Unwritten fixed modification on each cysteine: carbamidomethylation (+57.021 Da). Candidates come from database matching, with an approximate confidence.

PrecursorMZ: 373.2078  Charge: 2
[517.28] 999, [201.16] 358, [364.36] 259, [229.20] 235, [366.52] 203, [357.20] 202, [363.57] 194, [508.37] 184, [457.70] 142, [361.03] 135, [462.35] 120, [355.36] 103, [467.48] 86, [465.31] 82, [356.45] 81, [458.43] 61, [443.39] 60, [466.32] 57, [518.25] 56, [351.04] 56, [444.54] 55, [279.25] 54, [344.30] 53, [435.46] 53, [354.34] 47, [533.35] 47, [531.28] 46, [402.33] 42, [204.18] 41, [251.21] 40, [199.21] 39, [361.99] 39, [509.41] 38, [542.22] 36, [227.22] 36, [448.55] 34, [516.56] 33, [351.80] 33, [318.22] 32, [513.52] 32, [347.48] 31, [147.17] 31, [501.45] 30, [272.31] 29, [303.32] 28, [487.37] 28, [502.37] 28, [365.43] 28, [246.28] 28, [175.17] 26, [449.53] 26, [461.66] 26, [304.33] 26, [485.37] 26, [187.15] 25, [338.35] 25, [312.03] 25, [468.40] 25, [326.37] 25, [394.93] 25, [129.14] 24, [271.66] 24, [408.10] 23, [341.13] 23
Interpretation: DIDVVGK
Confidence: 0.95
Molecular formula: C32H56N8O12 | Precursor error: -1.0 ppm | Intensity explained: 42% | Bond coverage: 5 of 6 | Measured neutral mass: 744.401 Da | Stretches of unproven order: D1-I2
Identified fragments:
[517.28] 999 (y5), [201.16] 358 (a2), [364.36] 259 (prec-H2O(2+)), [229.20] 235 (b2), [366.52] 203 (?), [357.20] 202 (?), [363.57] 194 (?), [508.37] 184 (?), [457.70] 142 (?), [361.03] 135 (?), [462.35] 120 (?), [355.36] 103 (?), [467.48] 86 (?), [465.31] 82 (?), [356.45] 81 (?), [458.43] 61 (?), [443.39] 60 (b4), [466.32] 57 (?), [518.25] 56 (y5 13C), [351.04] 56 (?), [444.54] 55 (?), [279.25] 54 (?), [344.30] 53 (b3), [435.46] 53 (?), [354.34] 47 (?), [533.35] 47 (?), [531.28] 46 (?), [402.33] 42 (y4), [204.18] 41 (y2), [251.21] 40 (?), [199.21] 39 (?), [361.99] 39 (?), [509.41] 38 (?), [542.22] 36 (?), [227.22] 36 (?), [448.55] 34 (?), [516.56] 33 (?), [351.80] 33 (?), [318.22] 32 (?), [513.52] 32 (?), [347.48] 31 (?), [147.17] 31 (y1), [501.45] 30 (?), [272.31] 29 (?), [303.32] 28 (y3), [487.37] 28 (?), [502.37] 28 (?), [365.43] 28 (?), [246.28] 28 (?), [175.17] 26 (?), [449.53] 26 (?), [461.66] 26 (?), [304.33] 26 (?), [485.37] 26 (?), [187.15] 25 (?), [338.35] 25 (?), [312.03] 25 (?), [468.40] 25 (?), [326.37] 25 (?), [394.93] 25 (?), [129.14] 24 (?), [271.66] 24 (?), [408.10] 23 (?), [341.13] 23 (?)

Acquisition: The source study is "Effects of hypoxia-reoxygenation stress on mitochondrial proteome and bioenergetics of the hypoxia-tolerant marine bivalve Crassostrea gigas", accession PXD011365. The sample was prepared from Magallana gigas. Sample details: material: gill mitochondria; extract: phosphoprotein-enriched mitochondrial proteins. For digestion, trypsin was used. Expect fragment mass errors of up to 0.5 m/z.